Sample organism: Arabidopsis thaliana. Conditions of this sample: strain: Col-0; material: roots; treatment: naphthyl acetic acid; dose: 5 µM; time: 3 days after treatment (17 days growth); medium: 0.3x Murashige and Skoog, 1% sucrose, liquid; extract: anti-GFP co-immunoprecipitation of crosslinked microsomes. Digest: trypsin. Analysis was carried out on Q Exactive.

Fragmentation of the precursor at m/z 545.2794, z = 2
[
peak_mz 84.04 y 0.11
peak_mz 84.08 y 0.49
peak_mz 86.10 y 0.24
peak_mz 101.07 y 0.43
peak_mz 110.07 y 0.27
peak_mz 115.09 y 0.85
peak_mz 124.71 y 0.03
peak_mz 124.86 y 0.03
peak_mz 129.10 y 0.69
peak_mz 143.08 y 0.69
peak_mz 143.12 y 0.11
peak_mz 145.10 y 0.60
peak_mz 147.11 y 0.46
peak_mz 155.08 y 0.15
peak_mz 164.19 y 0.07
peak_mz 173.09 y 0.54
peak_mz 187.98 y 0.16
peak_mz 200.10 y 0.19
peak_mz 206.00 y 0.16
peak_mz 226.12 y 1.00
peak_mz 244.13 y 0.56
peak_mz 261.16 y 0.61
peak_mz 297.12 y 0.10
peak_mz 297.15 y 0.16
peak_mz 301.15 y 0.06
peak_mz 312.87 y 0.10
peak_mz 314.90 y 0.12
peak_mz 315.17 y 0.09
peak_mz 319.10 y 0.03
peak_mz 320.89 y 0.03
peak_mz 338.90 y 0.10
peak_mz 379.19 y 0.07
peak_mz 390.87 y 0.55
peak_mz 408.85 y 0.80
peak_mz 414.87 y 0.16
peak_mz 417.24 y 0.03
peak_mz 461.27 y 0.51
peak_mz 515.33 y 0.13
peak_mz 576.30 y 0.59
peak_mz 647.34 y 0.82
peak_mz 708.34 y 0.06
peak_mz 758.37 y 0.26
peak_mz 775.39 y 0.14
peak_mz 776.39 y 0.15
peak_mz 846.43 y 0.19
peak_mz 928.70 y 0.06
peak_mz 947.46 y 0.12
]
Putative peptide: KDAKEGQEGK, probability 0.90
Modified residues: none
Elemental formula: C44H76N14O18
Theoretical neutral mass: 1088.5462 Da
Precursor mass error: -1.8 ppm
Backbone bonds with an ion: 4 of 9
Precursor neutral mass: 1088.544 Da
Fragment assignments: 147.11 y1 +K | 775.39 y7 | 846.43 y8 +A | 244.13 b2 +KD | 315.17 b3 +A | 379.19 b7^2+ | 129.10 y1-H2O | 758.37 y7-NH3 | 226.12 b2-H2O | 297.15 b3-H2O | 84.04 immonium E-H2O | 84.08 immonium K-NH3 | 101.07 immonium Q